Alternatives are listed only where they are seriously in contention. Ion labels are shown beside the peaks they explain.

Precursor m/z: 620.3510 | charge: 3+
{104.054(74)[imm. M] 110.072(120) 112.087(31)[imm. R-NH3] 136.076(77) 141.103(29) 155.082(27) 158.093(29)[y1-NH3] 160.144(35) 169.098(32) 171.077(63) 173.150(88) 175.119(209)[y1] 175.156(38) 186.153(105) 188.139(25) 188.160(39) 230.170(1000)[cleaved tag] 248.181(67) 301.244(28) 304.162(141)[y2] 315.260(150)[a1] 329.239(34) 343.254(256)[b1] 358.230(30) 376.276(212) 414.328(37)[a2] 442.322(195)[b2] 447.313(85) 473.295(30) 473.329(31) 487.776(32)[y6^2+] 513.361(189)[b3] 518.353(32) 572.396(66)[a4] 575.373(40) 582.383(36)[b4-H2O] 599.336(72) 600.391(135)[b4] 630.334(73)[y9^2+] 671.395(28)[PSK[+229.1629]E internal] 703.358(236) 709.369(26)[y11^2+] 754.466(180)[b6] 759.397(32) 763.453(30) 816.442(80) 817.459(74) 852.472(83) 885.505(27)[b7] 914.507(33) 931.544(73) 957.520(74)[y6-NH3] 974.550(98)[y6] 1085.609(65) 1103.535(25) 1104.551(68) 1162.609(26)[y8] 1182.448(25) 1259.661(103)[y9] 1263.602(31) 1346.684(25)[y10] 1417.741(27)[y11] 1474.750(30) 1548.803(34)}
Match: [+229.1629]-LVASPGMPSK[+229.1629]EER - confident
Modified residues: a TMT 6/10/11-plex tag on the N-terminus and a TMT 6/10/11-plex tag on K10; Formula: C75[13C]8H141N19[15N]2O24S; Theoretical neutral mass: 1858.0388 Da; Mass error: -4.1 ppm; Bonds covered: 9 of 12; From protein: Probable ATP-dependent RNA helicase DDX4 isoform X1 (ddx4, A0AC58GIH0); Residues: 532-544; Precursor neutral mass: 1858.031 Da

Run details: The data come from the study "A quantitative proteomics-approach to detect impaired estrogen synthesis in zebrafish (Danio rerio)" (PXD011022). The material is from Danio rerio. Conditions of this sample: material: testis; time: 21 days exposure. Digestion of the proteins employed trypsin. The mass spectrometer used for acquisition was Q Exactive.